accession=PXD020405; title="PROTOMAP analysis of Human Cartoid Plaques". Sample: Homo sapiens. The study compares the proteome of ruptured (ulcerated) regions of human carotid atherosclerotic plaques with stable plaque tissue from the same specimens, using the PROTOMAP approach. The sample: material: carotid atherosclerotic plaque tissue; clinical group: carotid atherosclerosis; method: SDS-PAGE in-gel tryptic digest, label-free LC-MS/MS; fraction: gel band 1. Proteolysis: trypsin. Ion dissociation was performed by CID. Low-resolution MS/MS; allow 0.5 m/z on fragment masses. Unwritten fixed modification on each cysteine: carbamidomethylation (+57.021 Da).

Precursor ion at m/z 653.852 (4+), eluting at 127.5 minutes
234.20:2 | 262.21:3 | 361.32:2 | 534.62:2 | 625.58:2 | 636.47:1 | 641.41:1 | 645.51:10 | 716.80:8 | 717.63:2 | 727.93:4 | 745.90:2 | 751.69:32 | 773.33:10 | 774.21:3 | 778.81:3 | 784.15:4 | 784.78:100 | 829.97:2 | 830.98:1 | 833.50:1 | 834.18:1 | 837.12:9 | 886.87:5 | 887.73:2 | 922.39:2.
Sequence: (+27.99)-GDTGPKGEKGHIGLIGLIGPPGEAGEK (prob. 25%); alternatively none of these (prob. 75%)
Assignments: y8 at 784.78, y11^2 at 534.62, y19^2 at 922.39, b16^2 at 773.33, b18^2 at 886.87, y26-18^3 at 837.12